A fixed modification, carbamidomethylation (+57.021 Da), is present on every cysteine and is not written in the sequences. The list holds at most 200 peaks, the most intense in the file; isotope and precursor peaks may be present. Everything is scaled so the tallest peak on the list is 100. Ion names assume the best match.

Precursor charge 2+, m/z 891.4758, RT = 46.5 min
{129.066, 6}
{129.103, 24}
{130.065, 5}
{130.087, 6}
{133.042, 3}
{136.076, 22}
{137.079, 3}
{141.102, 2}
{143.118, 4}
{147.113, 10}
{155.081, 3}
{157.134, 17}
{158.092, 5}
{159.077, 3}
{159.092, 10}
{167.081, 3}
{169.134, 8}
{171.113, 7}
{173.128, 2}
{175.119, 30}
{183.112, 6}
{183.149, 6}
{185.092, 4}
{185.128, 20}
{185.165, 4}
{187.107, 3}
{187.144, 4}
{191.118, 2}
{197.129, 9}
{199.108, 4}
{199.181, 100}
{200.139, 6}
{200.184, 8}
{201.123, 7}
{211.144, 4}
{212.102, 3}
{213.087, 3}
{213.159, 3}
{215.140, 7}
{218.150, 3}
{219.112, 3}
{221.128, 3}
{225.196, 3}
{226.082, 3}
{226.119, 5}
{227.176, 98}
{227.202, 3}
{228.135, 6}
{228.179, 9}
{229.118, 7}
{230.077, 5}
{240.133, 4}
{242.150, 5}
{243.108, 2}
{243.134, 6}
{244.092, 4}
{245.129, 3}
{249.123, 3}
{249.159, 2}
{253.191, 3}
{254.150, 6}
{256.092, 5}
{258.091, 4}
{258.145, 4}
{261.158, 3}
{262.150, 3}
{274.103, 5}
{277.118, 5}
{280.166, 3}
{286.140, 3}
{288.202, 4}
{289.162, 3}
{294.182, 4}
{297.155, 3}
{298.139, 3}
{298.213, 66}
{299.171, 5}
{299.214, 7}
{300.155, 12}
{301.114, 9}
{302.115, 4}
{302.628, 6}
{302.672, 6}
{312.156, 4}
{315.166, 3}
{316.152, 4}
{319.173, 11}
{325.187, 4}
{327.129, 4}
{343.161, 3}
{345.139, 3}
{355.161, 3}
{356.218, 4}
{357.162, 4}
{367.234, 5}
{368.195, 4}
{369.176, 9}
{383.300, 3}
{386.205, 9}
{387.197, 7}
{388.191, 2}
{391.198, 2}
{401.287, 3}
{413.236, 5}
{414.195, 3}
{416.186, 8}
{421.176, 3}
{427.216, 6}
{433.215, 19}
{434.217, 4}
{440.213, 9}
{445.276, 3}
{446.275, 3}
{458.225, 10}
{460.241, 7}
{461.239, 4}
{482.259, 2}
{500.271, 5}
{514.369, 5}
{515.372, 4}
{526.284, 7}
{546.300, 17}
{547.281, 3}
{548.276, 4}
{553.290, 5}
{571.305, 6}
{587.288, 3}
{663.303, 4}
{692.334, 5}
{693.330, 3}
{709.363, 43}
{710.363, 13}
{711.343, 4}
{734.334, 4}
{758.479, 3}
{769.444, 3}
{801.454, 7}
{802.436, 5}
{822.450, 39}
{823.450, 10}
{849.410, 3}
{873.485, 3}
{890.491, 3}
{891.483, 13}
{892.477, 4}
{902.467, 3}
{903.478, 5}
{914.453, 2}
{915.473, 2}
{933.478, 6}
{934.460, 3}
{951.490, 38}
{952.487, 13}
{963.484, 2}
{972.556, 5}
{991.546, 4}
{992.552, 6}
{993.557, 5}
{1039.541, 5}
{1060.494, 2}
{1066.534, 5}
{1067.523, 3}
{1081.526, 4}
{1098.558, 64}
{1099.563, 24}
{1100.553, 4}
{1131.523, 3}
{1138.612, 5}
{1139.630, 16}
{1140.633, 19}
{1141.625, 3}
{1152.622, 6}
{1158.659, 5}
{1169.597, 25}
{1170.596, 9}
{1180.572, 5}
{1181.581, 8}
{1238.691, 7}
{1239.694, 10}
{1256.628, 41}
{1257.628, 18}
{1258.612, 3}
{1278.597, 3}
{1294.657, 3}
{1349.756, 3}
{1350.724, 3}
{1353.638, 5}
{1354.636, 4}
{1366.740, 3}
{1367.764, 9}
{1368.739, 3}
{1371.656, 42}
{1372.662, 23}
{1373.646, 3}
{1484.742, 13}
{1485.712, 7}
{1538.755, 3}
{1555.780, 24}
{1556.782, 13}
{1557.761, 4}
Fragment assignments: 175.119 -> y1 | 262.150 -> y2 | 319.173 -> y3 | 433.215 -> y4 | 546.300 -> y5 | 709.363 -> y6 | 822.450 -> y7 | 951.490 -> y8 | 1098.558 -> y9 | 1169.597 -> y10 | 1256.628 -> y11 | 1371.656 -> y12 | 1484.742 -> y13 | 1555.780 -> y14 | 227.176 -> b2 | 298.213 -> b3 | 158.092 -> y1-NH3 | 416.186 -> y4-NH3 | 692.334 -> y6-NH3 | 933.478 -> y8-H2O | 934.460 -> y8-NH3 | 1081.526 -> y9-NH3 | 1353.638 -> y12-H2O | 1538.755 -> y14-NH3 | 199.181 -> a2 | 157.134 -> int. IA-CO | 159.077 -> int. SA | 185.128 -> int. IA | 191.118 -> int. AF-CO | 200.139 -> int. LN-CO | 201.123 -> int. LD-CO | 215.140 -> int. EI-CO | 219.112 -> int. AF | 228.135 -> int. LN | 229.118 -> int. LD | 243.134 -> int. EI | 249.123 -> int. FE-CO | 256.092 -> int. DSA-H2O | 274.103 -> int. DSA | 277.118 -> int. FE | 298.139 -> int. LDS-H2O | 300.155 -> int. ALD | 316.152 -> int. LDS | 391.198 -> int. YLN | 461.239 -> int. AFEI | 136.076 -> immonium Y | 137.079 -> immonium Y 13C | 200.184 -> a2 13C | 228.179 -> b2 13C | 299.214 -> b3 13C | 434.217 -> y4 13C | 710.363 -> y6 13C | 823.450 -> y7 13C | 952.487 -> y8 13C | 1099.563 -> y9 13C | 1170.596 -> y10 13C | 1257.628 -> y11 13C | 1354.636 -> y12-H2O 13C | 1372.662 -> y12 13C | 1556.782 -> y14 13C
Proposed peptides: {"IIALDSAFEIYLNGSR": "99%"}
Mods: none
Monoisotopic mass: 1780.9359 Da
Error: +0.6 ppm
Explained intensity: 60%
Cleavages seen: 14 of 15
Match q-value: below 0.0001
Protein: Galectin carbohydrate recognition domain (EmuJ_000226500, A0A087W1R9)
Protein's organism: Echinococcus multilocularis
Order not fixed by the main ion series: none

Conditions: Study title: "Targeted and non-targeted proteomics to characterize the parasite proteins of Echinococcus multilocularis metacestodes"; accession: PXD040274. Sample from Echinococcus multilocularis. Conditions of this sample: material: metacestode vesicle tissue; method: nanoLC C18, Q Exactive, data-dependent label-free. The proteins were cleaved with trypsin. These are HCD spectra.